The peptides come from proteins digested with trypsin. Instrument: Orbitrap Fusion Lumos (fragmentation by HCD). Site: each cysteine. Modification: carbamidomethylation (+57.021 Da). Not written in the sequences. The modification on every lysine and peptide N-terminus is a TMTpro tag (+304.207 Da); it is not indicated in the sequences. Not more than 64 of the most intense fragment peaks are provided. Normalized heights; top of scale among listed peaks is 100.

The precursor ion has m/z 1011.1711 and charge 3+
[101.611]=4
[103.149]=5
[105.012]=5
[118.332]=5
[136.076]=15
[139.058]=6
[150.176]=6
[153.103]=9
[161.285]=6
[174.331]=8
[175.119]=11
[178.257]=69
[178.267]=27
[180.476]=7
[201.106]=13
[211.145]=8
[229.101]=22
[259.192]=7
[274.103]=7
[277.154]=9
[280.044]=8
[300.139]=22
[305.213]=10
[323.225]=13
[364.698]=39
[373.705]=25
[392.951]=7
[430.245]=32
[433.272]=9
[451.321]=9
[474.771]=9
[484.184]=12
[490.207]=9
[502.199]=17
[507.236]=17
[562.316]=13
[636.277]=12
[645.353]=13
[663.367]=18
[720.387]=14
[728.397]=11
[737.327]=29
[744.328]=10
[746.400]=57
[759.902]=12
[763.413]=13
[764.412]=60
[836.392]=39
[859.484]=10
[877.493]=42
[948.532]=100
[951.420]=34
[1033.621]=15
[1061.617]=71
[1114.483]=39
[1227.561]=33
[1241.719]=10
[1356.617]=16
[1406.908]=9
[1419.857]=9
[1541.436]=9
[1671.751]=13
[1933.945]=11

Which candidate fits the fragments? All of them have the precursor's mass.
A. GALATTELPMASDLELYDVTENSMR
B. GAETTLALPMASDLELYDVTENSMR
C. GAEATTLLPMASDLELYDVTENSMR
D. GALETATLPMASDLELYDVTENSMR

B
The matched b and y ions number 13 for A, 17 for B, 14 for C and 13 for D.

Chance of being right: 99%
Annotated peaks:
- imm(Y), 136.076
- y1, 175.119
- int PM-CO, 201.106
- int LP, 211.145
- int PM, 229.101
- int ASD, 274.103
- int LY, 277.154
- int PMA, 300.139
- intact tag, 305.213
- b2, 433.272
- y4-NH3, 490.207
- int PMASD, 502.199
- y4, 507.236
- b3, 562.316
- y5, 636.277
- b4-H2O, 645.353
- b4, 663.367
- y6, 737.327
- b5-H2O, 746.400
- b5, 764.412
- y7, 836.392
- b6-H2O, 859.484
- b6, 877.493
- b7, 948.532
- y8, 951.420
- a8, 1033.621
- b8, 1061.617
- y9, 1114.483
- y10, 1227.561
- y11, 1356.617
- y14, 1671.751